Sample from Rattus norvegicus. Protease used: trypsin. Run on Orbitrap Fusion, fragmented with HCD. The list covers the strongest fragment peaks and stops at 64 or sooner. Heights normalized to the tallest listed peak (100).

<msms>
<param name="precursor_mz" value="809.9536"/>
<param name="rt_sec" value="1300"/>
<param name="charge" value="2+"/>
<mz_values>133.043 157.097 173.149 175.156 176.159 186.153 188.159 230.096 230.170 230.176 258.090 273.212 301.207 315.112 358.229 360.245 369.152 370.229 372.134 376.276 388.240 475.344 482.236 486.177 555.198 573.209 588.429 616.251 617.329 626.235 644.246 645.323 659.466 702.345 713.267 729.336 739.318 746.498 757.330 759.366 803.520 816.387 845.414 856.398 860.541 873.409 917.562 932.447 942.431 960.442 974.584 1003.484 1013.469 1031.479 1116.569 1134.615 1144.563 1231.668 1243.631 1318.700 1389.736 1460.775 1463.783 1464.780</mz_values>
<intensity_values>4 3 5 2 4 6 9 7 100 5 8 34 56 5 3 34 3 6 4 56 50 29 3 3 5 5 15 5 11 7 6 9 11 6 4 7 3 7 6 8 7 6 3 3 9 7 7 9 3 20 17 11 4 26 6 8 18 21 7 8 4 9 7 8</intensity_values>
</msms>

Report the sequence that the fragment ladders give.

Charge 2+ and m/z 809.9536 put the neutral mass of the precursor at 1617.893 Da.

y ladder, starting at 19.018 for water plus a proton, read from the C-terminus:
y1 376.276: +357.258 = K(+229.16)
y2 475.344: +99.068 = V
y3 588.429: +113.085 = L/I
y4 659.466: +71.037 = A
y5 746.498: +87.032 = S
y6 803.520: +57.022 = G
y7 860.541: +57.021 = G
y8 917.562: +57.021 = G
y9 974.584: +57.022 = G
y10 1134.615: +160.031 = C(+57.02)
y11 1231.668: +97.053 = P
y12 1318.700: +87.032 = S
From the last y ion up to MH+: 300.20 = A with the terminal +229.16

Stepping through the b ions from the N-terminus, beginning from a proton (1.007):
b1 301.207: +300.200 = A with the terminal +229.16
b2 388.240: +87.033 = S
b4 645.323: +257.083 = maybe C(+57.02) + P, or E + Q; order not shown
b5 702.345: +57.022 = G
b6 759.366: +57.021 = G
b7 816.387: +57.021 = G
b8 873.409: +57.022 = G
b9 960.442: +87.033 = S
b10 1031.479: +71.037 = A
b11 1144.563: +113.084 = L/I
b12 1243.631: +99.068 = V
Subtracting water and the last b ion from MH+: 357.26 = K(+229.16)

The peptide that matches is [TMT6plex]-ASPC[Carbamidomethyl]GGGGSALVK[TMT6plex], with a calculated mass of 1617.891 Da. Note that the steps do not separate L from I.

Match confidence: 0.99
Peak annotations:
ion	m/z
imm C(cam)	133.04
internal PC[Carbamidomethyl]-CO	230.10
intact tag	230.17
internal PC[Carbamidomethyl]	258.09
a1	273.21
b1	301.21
internal PC[Carbamidomethyl]G	315.11
a2	360.25
b2-H2O	370.23
internal PC[Carbamidomethyl]GG	372.13
y1	376.28
b2	388.24
y2	475.34
internal PC[Carbamidomethyl]GGGG	486.18
y3	588.43
a4	617.33
b4	645.32
y4	659.47
b5	702.35
y5	746.50
b6	759.37
y6	803.52
b7	816.39
a8	845.41
y7	860.54
b8	873.41
y8	917.56
a9	932.45
b9-H2O	942.43
b9	960.44
y9	974.58
a10	1003.48
b10-H2O	1013.47
b10	1031.48
a11	1116.57
y10	1134.62
b11	1144.56
y11	1231.67
b12	1243.63
y12	1318.70